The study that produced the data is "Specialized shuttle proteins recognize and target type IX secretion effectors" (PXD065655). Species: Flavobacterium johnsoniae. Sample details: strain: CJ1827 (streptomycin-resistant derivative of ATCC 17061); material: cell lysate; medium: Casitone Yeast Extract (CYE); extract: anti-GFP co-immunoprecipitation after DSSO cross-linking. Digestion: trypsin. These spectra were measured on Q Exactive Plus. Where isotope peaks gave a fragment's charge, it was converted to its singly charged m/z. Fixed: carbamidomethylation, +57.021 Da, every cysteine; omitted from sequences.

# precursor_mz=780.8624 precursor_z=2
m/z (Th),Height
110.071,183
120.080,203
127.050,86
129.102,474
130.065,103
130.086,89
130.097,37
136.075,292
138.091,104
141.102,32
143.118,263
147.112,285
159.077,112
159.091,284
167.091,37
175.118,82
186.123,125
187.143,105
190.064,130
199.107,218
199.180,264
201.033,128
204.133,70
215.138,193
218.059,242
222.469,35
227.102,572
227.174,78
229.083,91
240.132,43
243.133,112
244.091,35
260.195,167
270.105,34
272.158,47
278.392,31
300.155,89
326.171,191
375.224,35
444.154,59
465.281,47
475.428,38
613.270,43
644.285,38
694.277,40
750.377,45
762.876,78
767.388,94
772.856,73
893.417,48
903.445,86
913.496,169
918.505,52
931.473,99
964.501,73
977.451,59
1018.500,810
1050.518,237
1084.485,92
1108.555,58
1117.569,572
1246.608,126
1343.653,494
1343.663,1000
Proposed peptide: GCPEVSS[Formyl]QALEDLK
Confidence: leaning, 65%
Lower-ranked matches: GCPEVS[Formyl]SQALEDLK [doubtful, 20%]; other [doubtful, 15%]
Precursor neutral mass: 1559.710 Da
Peak assignments under the best match: {"129.10": "y1-H2O", "130.09": "y1-NH3", "147.11": "y1", "190.06": "a2", "218.06": "b2", "260.20": "y2", "326.17": "internal-PEV", "375.22": "y3", "444.15": "b4", "931.47": "y8", "1018.50": "y9", "1117.57": "y10", "1246.61": "y11", "1343.66": "y12"}